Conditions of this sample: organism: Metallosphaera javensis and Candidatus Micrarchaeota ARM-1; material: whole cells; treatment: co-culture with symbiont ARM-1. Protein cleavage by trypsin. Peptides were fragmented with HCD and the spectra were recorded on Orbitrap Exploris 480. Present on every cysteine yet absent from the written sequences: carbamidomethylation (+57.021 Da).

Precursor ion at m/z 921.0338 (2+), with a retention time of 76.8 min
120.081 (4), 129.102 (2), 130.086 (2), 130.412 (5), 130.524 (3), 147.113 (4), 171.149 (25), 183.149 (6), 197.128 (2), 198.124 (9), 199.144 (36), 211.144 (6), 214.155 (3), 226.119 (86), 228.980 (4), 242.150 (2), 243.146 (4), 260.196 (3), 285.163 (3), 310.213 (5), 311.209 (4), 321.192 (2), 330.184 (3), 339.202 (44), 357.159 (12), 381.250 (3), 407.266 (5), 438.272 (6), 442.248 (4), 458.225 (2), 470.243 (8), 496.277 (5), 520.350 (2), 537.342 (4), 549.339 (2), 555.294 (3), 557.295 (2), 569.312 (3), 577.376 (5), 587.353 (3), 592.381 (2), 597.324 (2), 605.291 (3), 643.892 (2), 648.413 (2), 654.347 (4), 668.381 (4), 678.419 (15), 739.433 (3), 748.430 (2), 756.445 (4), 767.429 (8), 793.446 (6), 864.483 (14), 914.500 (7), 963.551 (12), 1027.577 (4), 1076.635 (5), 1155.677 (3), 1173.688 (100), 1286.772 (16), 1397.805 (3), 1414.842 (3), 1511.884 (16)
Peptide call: VVMPQLPIVADTGLFLK, probability 0.99
Formula: C87H145N19O22S; Calculated mass: 1840.0532 Da; Precursor error: -0.1 ppm; Backbone bonds with an ion: 15 of 16; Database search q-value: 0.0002; Precursor neutral mass: 1840.053 Da; Residues whose order the peaks leave open: none
Assignments: F immonium (120.081), y(1)-H2O (129.102), y(1)-NH3 (130.086), y(1) (147.113), a(2) (171.149), int. LP-CO (183.149), int. PQ-CO (198.124), b(2) (199.144), int. LP (211.144), int. QL-CO (214.155), int. PQ (226.119), int. QL (242.150), y(2) (260.196), int. PIV (310.213), b(3) (330.184), int. PQL (339.202), int. MPQ (357.159), int. PIVA (381.250), y(3) (407.266), int. MPQL (470.243), int. PIVAD (496.277), y(4) (520.350), int. PQLPI (549.339), b(5) (555.294), y(5) (577.376), y(11)²⁺ (587.353), int. PIVADT (597.324), y(12)²⁺ (643.892), int. PQLPIV (648.413), b(6) (668.381), y(6) (678.419), y(14)²⁺ (756.445), y(7) (793.446), y(8) (864.483), y(9) (963.551), y(10) (1076.635), y(11)-H2O (1155.677), y(11) (1173.688), y(12) (1286.772), y(13)-NH3 (1397.805), y(13) (1414.842), y(14) (1511.884)